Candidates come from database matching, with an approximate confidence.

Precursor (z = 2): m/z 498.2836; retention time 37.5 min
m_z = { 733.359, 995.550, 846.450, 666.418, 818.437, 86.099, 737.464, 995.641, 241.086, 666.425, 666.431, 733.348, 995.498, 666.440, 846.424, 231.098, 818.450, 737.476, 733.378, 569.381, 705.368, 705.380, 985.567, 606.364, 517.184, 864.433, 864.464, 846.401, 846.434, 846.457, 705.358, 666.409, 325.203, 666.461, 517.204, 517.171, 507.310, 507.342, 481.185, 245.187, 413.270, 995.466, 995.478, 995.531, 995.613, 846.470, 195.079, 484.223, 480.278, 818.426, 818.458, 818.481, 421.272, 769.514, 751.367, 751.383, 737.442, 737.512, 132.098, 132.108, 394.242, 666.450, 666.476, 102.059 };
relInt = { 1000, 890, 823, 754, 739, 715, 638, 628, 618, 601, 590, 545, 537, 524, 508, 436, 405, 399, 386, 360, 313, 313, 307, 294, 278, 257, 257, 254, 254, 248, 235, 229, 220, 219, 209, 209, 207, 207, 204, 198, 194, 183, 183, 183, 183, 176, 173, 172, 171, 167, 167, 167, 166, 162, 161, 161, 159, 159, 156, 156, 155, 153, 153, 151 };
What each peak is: {"245.187": "y2", "413.270": "y4", "569.381": "y5", "666.431": "y6", "737.464": "y7", "751.367": "b7", "864.464": "b8", "325.203": "y6-NH3++", "241.086": "b2-H2O", "733.359": "b7-H2O", "846.450": "b8-H2O", "231.098": "a2", "995.550": "precursor", "86.099": "imm L/I"}
Match: EEAPRPALL 99%
Mods: none
Formula: C44H74N12O14
Error: +7.9 ppm
Explained intensity: 34%
Bond coverage: 6 of 8
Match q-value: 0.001
Protein match: P2X purinoceptor 7 (P2RX7, Q99572)
Position in protein: 174-182
Stretches of unproven order: P6-A7

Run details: The sample under study is from Homo sapiens. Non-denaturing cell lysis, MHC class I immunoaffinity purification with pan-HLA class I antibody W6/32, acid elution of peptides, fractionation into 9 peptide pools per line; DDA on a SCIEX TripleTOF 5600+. Conditions of this sample: strain: LCL 721.220; material: B-lymphoblast cell line; genotype: HLA-B*44:05 with tapasin; extract: MHC class I immunoaffinity purified peptides, acid eluted; fraction: 6. Digestion: none; peptides measured without protease treatment. Data acquired on TripleTOF 5600.